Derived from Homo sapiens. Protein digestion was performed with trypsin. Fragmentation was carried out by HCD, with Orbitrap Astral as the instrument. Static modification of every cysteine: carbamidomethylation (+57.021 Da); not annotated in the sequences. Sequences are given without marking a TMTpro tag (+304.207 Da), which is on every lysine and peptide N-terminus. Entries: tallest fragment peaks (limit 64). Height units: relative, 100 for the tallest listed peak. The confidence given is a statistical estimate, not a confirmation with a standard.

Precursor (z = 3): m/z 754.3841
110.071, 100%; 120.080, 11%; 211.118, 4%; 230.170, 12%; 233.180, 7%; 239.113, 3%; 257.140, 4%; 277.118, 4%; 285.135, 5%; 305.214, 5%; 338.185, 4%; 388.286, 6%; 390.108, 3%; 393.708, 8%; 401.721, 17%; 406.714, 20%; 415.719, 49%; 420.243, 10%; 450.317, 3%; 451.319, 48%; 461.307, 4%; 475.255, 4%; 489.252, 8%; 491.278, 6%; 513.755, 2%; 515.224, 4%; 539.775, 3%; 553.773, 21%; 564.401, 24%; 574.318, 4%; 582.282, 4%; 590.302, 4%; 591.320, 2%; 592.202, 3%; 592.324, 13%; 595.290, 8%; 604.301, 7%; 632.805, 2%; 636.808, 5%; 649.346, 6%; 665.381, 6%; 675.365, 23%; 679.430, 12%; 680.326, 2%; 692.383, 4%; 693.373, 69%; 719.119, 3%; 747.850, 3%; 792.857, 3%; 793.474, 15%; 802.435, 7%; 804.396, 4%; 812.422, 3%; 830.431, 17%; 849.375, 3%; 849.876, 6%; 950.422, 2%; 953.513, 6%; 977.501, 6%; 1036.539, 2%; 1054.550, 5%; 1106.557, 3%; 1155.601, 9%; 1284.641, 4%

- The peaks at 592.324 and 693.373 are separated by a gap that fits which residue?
  For a gap of 101.049, the match is threonine (T), with residue mass 101.048.

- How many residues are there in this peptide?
  It has 14 residues.

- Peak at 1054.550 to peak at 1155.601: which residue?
  The observed gap, 101.051, agrees with the residue mass of threonine (T), 101.048.

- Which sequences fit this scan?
  DATTHFETTCNDIK (0.99)

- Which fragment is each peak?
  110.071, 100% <immonium H>; 120.080, 11% <immonium F>; 211.118, 4% <internal TH-CO>; 230.170, 12% <none>; 233.180, 7% <none>; 239.113, 3% <internal TH>; 257.140, 4% <internal HF-CO>; 277.118, 4% <internal FE>; 285.135, 5% <internal HF>; 305.214, 5% <tag ion>; 338.185, 4% <none>; 388.286, 6% <none>; 390.108, 3% <internal CND>; 393.708, 8% <none>; 401.721, 17% <none>; 406.714, 20% <b5-H2O^2+>; 415.719, 49% <b5^2+>; 420.243, 10% <b1>; 450.317, 3% <none>; 451.319, 48% <y1>; 461.307, 4% <none>; 475.255, 4% <none>; 489.252, 8% <b6^2+>; 491.278, 6% <b2>; 513.755, 2% <none>; 515.224, 4% <internal THFE>; 539.775, 3% <none>; 553.773, 21% <b7^2+>; 564.401, 24% <y2>; 574.318, 4% <b3-H2O>; 582.282, 4% <none>; 590.302, 4% <none>; 591.320, 2% <none>; 592.202, 3% <none>; 592.324, 13% <b3>; 595.290, 8% <b8-H2O^2+>; 604.301, 7% <b8^2+>; 632.805, 2% <none>; 636.808, 5% <none>; 649.346, 6% <none>; 665.381, 6% <a4>; 675.365, 23% <b4-H2O>; 679.430, 12% <y3>; 680.326, 2% <none>; 692.383, 4% <none>; 693.373, 69% <b4>; 719.119, 3% <none>; 747.850, 3% <none>; 792.857, 3% <none>; 793.474, 15% <y4>; 802.435, 7% <a5>; 804.396, 4% <none>; 812.422, 3% <b5-H2O>; 830.431, 17% <b5>; 849.375, 3% <b12^2+>; 849.876, 6% <b12^2+ isotope>; 950.422, 2% <none>; 953.513, 6% <y5>; 977.501, 6% <b6>; 1036.539, 2% <y6-H2O>; 1054.550, 5% <y6>; 1106.557, 3% <b7>; 1155.601, 9% <y7>; 1284.641, 4% <y8>

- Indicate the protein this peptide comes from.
  Rab GDP dissociation inhibitor alpha (GDI1, P31150), residues 405 to 418.

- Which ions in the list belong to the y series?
  y1, y2, y3, y4, y5, y6, y7 and y8.

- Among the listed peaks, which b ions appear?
  b1, b2, b3, b4, b5, b6, b7, b8 and b12.

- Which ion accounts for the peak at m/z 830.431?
  That peak, m/z 830.431, is b5: the first 5 residues (DATTH), charge 1+.